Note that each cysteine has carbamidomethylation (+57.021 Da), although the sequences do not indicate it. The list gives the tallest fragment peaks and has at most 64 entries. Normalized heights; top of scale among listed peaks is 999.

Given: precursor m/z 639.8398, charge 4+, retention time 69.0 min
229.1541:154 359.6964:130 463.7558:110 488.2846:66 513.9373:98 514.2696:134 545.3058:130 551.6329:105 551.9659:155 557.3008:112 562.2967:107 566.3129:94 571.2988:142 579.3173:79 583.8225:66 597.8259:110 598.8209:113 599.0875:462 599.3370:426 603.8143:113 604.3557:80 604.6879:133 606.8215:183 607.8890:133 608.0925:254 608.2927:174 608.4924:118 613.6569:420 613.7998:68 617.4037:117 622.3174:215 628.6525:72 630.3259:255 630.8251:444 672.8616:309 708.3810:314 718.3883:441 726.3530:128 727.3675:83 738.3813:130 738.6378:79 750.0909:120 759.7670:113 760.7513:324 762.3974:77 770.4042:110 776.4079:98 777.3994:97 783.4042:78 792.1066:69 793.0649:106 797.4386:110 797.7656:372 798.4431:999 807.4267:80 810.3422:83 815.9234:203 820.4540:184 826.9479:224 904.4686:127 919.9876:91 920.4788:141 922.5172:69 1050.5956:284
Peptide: RVSIDQAGVGSAAGNRLWPERAVF
Certainty: probable, 90%
Not ruled out: n/a
Modifications: none | Molecular formula: C112H178N36O33 | Precursor error: -2.2 ppm | Explained intensity: 37% | Organism: Chlamydomonas reinhardtii | Neutral mass: 2555.330 Da | Residues whose order the peaks leave open: R1-A7, G8-V9, G10-A12, G14-R16, P19-V23
Matched peaks: 359.70 is y(6)++; 463.76 is b(9)++; 513.94 is b(16)+++; 514.27 is b(16)+++ 13C; 551.63 is b(17)+++; 551.97 is b(17)+++ 13C; 562.30 is b(12)-H2O++; 571.30 is b(12)++; 597.83 is b(13)-H2O++; 606.82 is b(13)++; 613.66 is b(18)+++; 672.86 is y(11)++; 708.38 is y(12)++; 718.39 is y(6); 770.40 is b(7); 797.77 is b(23)+++; 807.43 is y(15)-NH3++; 815.92 is y(15)++; 826.95 is b(17)++; 904.47 is y(7); 919.99 is b(18)++; 920.48 is y(18)-H2O++

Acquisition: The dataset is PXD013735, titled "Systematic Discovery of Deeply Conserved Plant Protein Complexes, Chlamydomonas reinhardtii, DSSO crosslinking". Species: Chlamydomonas reinhardtii. Recorded for this sample: run type: fraction series; strain: UTEX 90; material: whole-cell native extract; treatment: DSSO crosslinking (0.5 mM, 1 hour); extract: size exclusion chromatography fraction of native extract; fraction: SEC fraction 19. Protease: chymotrypsin. Instrument and fragmentation method: Orbitrap Fusion Lumos, CID.